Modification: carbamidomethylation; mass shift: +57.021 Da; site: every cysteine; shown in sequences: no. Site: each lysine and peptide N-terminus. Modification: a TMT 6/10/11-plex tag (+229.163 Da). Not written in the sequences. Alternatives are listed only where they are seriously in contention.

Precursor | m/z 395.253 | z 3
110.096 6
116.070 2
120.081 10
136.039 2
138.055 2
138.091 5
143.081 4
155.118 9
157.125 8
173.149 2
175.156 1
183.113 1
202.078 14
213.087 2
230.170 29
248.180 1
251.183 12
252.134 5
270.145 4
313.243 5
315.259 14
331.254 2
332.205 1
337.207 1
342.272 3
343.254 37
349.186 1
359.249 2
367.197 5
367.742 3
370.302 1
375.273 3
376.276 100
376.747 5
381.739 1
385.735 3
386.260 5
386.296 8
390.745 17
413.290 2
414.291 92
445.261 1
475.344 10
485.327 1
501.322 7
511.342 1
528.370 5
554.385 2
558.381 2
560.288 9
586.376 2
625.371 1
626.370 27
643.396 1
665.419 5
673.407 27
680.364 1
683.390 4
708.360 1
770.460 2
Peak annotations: 155.118 int(T(-18.01)V-28), 183.113 int(T(-18.01)V), 213.087 int(PD), 230.170 whole tag, 315.259 a1, 337.207 y4^2+, 343.254 b1, 359.249 y1-17, 376.276 y1, 385.735 y5^2+, 386.296 a2, 414.291 b2, 475.344 y2, 511.342 b3, 558.381 y3, 626.370 b4, 673.407 y4, 770.460 y5
Proposed sequence: IAPDT(-18.01)VK (90%)
Mods: dehydration on T5
Elemental formula: C49[13C]8H96N10[15N]2O14
Share of listed intensity explained: 68%
Backbone bonds with an ion: 6 of 6
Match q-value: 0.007
Precursor neutral mass: 1182.737 Da
Residues the ladder does not order: none

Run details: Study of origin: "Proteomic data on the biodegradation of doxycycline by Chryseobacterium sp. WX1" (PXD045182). The sample analysed here came from Chryseobacterium sp. P567. The sample: strain: WX1; material: cells; time: 24 h; medium: doxycycline degradation medium. Digestion protease: trypsin. Peptides were fragmented with HCD and the spectra were recorded on Orbitrap Exploris 480.